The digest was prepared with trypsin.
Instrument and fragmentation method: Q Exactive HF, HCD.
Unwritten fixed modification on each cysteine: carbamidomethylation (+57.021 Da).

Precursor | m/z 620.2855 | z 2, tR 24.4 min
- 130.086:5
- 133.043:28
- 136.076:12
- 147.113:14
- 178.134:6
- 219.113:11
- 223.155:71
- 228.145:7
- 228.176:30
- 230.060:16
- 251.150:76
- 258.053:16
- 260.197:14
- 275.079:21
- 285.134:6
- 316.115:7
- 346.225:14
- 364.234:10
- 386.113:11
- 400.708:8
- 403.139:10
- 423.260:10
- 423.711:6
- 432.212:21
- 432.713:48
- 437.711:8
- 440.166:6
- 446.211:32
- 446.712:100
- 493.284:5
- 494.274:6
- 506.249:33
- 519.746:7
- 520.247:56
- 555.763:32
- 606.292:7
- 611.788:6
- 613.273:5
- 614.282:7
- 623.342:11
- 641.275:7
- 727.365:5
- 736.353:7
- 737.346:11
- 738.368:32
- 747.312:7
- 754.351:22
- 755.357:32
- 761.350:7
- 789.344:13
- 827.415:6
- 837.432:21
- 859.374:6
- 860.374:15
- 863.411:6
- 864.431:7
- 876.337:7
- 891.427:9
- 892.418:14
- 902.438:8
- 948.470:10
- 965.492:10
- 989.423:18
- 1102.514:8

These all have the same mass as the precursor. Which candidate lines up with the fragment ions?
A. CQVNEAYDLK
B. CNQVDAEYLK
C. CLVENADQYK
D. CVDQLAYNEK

B
The b and y ion matches total 3 for A, 9 for B, 1 for C and 1 for D.

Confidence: firm, 99%
Annotation: 130.086: y1-NH3; 133.043: a1; 136.076: immonium Y; 147.113: y1; 258.053: b2-NH3; 260.197: y2; 275.079: b2; 316.115: int DAE; 386.113: b3-NH3; 403.139: b3; 423.260: y3; 623.342: y5; 738.368: y6; 837.432: y7; 948.470: y8-NH3; 965.492: y8